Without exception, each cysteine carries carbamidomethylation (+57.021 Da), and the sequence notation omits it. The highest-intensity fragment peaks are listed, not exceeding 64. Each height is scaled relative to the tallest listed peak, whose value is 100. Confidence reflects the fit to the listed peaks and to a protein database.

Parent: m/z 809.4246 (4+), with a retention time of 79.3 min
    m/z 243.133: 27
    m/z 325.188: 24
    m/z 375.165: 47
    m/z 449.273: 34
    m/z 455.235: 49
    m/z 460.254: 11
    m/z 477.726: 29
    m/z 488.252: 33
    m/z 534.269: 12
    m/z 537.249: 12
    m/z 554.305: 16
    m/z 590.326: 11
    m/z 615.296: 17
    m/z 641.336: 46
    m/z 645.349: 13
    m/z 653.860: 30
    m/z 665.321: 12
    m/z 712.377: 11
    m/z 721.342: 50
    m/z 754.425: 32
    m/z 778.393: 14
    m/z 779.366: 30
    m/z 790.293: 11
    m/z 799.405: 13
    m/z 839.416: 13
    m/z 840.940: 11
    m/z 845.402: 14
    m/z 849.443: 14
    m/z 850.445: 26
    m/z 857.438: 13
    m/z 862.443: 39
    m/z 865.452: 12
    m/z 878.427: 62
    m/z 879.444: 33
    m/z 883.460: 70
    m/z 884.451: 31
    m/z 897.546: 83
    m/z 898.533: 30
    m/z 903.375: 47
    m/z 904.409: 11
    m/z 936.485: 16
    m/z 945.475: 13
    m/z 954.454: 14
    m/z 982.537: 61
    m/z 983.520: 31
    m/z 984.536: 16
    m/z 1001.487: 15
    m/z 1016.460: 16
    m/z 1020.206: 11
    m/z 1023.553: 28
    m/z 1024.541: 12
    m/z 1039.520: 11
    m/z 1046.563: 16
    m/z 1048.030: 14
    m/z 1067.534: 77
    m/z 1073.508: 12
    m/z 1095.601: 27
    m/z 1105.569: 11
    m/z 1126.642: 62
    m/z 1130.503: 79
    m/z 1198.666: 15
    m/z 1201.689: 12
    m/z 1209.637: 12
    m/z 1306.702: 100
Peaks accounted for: 325.188: int NLP, 375.165: int PYN, 455.235: y4, 477.726: b8^2+, 488.252: int IPYN, 534.269: b9^2+, 554.305: y5, 641.336: y6, 645.349: y12-17^2+, 653.860: y12^2+, 721.342: b12^2+, 754.425: y7, 839.416: b7, 840.940: y15^2+, 865.452: b22^3+, 883.460: y8, 954.454: b8, 982.537: y9, 1067.534: b9, 1095.601: y10, 1209.637: y11, 1306.702: y12
Potential peptides:
1) MSHNKLQDIPYNIFNLPNIVELSVGHNK, probability 99%
Modified residues: none
Elemental formula: C145H228N40O42S
Mass error: +1.2 ppm
Matched intensity: 44%
Backbone bonds with an ion: 14 of 27
Order not fixed by the main ion series: M1-Q7, P10-N12, F14-L16, G25-K28

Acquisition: Sample: Homo sapiens. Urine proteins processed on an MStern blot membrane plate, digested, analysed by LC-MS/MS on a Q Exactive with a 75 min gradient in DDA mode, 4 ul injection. Sample details: material: urine; method: MStern blot, Q Exactive, 75 min gradient, DDA. For digestion, trypsin was used. The peptide ions were fragmented by HCD.